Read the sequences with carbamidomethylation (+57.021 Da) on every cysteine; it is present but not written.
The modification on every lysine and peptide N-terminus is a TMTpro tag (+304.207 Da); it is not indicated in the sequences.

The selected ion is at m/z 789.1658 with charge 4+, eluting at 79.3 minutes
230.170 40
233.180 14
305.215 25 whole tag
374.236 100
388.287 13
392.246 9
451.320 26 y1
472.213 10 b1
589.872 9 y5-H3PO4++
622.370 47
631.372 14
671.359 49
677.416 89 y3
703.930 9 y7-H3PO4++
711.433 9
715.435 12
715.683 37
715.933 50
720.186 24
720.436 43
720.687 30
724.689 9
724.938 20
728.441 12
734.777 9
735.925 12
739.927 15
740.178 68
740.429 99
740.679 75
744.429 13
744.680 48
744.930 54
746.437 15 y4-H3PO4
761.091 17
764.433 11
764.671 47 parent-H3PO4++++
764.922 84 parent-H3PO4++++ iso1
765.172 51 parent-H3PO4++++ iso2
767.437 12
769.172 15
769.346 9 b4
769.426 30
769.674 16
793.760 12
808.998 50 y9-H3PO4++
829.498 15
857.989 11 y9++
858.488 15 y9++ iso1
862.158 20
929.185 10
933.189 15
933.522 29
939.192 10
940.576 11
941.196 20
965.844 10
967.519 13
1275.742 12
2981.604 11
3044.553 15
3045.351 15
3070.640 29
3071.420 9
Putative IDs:
1. S[Phospho]PAEAKS[Phospho]PIEVKS[Phospho]PEK (near certain, 98%)
Modified residues: phosphorylation on S1, phosphorylation on S7 and phosphorylation on S13
Chemical formula: C106[13C]28H228N23[15N]8O47P3
Error: +0.7 ppm
Backbone bonds with an ion: 5 of 15
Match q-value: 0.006
Source protein: Neurofilament heavy polypeptide (Nefh, P19246)
Organism: Mus musculus

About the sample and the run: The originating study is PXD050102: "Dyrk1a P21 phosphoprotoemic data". Organism: Mus musculus. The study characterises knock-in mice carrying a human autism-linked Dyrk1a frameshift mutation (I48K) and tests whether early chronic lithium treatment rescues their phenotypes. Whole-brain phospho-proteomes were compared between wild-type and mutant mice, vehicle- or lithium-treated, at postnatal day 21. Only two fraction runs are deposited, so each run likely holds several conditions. Sample details: material: whole brain; time: postnatal day 21; extract: phosphopeptide immunoaffinity enrichment. Digestion: trypsin. The instrument in this experiment was Orbitrap Fusion; ions were fragmented by HCD.